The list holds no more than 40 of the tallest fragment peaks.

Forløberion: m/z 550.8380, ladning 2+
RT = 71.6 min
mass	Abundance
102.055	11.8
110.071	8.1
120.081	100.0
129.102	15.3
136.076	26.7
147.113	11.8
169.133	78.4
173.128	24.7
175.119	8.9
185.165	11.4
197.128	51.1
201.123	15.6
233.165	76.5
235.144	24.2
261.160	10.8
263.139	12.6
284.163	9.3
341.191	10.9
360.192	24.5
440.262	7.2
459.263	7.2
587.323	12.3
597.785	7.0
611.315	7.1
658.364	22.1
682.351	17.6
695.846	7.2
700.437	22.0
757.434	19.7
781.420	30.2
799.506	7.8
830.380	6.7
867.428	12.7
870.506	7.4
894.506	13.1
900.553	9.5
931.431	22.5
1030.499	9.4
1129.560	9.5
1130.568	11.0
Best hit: SLTVTTIPLR
Chance of being right: 0.90
Modified residues: none; Monoisotopic mass: 1099.6601 Da; Precursor error: +1.2 ppm; Intensity explained: 12%; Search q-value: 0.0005; From protein: Ribonuclease Z (rnz, A0A6N2WM32); Organism: Bacteroides intestinalis; Measured neutral mass: 1099.661 Da; Order not fixed by the main ion series: S1-L2, T5-L9
Annotation: 173.13 -> a2 | 175.12 -> y1 | 201.12 -> b2 | 284.16 -> b3-H2O | 700.44 -> y6 | 799.51 -> y7 | 900.55 -> y8
Probably mixed in: FIPVYVTENM(ox)VGHK, charge 3, m/z 550.62; its peaks: 147.11 -> y1 | 261.16 -> b2 | 440.26 -> y4 | 830.38 -> y7 | 931.43 -> y8 | 1030.50 -> y9

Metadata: Digestion protease: trypsin. Run on Orbitrap Exploris 480, fragmented with HCD.